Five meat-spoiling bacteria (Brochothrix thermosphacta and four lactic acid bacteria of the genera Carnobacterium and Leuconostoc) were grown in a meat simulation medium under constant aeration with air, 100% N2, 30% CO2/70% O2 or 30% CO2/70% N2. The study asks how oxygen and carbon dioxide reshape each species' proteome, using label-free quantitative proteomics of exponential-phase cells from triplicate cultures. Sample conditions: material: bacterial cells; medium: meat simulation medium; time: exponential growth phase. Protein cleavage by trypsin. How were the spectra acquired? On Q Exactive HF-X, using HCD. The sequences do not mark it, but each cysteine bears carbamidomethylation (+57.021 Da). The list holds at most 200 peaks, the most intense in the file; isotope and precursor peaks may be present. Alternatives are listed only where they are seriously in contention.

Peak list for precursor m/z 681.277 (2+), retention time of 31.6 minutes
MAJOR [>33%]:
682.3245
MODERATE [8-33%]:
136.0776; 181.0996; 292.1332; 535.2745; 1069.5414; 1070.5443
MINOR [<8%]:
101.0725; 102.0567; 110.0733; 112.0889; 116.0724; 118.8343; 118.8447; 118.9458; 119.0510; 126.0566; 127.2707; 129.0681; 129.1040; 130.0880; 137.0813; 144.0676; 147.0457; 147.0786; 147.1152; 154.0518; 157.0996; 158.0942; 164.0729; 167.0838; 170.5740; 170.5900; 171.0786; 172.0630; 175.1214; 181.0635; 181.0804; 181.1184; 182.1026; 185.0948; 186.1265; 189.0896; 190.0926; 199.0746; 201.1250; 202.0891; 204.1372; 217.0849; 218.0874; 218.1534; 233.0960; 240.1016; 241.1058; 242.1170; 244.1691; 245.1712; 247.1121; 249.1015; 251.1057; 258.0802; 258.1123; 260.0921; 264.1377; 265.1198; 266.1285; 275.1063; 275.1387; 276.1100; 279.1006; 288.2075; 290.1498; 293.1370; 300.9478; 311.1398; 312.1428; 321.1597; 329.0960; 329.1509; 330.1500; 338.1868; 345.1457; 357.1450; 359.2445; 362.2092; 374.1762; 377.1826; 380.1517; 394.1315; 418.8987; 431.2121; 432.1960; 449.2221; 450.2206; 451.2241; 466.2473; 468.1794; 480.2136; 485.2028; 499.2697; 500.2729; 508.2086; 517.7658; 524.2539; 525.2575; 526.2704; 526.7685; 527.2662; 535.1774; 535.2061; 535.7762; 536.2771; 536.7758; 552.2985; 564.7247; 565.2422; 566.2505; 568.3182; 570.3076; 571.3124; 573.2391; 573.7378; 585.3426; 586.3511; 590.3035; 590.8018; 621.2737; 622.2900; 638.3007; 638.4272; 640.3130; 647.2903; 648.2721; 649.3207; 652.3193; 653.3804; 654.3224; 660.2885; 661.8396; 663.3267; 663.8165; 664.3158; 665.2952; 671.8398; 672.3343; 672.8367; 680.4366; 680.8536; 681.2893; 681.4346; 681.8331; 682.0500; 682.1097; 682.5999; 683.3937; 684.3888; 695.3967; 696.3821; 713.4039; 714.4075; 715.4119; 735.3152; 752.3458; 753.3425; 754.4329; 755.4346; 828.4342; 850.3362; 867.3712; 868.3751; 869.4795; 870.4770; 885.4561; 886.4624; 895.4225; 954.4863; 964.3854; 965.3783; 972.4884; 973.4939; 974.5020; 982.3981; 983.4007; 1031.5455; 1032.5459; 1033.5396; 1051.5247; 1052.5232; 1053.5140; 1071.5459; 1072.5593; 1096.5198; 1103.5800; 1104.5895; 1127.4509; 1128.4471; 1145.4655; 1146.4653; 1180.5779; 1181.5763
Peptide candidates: {"SEYDDNNFSDR": "near certain, 99%"}
Modifications: none
Elemental formula: C55H76N16O25
Backbone bonds with an ion: 9 of 10
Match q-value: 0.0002
Source protein: ATP-dependent zinc metalloprotease FtsH (ftsH, A0A4R9CGJ7)
Ion assignments: 102.0567 E immonium, 112.0889 R-NH3 immonium, 136.0776 Y immonium, 137.0813 Y immonium iso1, 158.0942 y1-NH3, 175.1214 y1, 189.0896 a2, 190.0926 a2 iso1, 199.0746 b2-H2O, 217.0849 b2, 218.0874 b2 iso1, 290.1498 y2, 311.1398 y5-NH3++, 377.1826 y3, 380.1517 b3, 394.1315 int. YDD, 524.2539 y4, 525.2575 y4 iso1, 564.7247 y9-NH3++, 573.2391 y9++, 573.7378 y9++ iso1, 621.2737 y5-NH3, 638.3007 y5, 735.3152 y6-NH3, 752.3458 y6, 753.3425 y6 iso1, 850.3362 y7-NH3, 867.3712 y7, 868.3751 y7 iso1, 964.3854 y8-H2O, 965.3783 y8-NH3, 982.3981 y8, 983.4007 y8 iso1, 1127.4509 y9-H2O, 1128.4471 y9-NH3, 1145.4655 y9, 1146.4653 y9 iso1
Likely also present: YQPSGDQPEAIR (2+, m/z 680.84): 288.2075 y2, 292.1332 b2, 359.2445 y3, 585.3426 y5, 648.2721 b6, 713.4039 y6, 828.4342 y7, 885.4561 y8, 972.4884 y9, 1069.5414 y10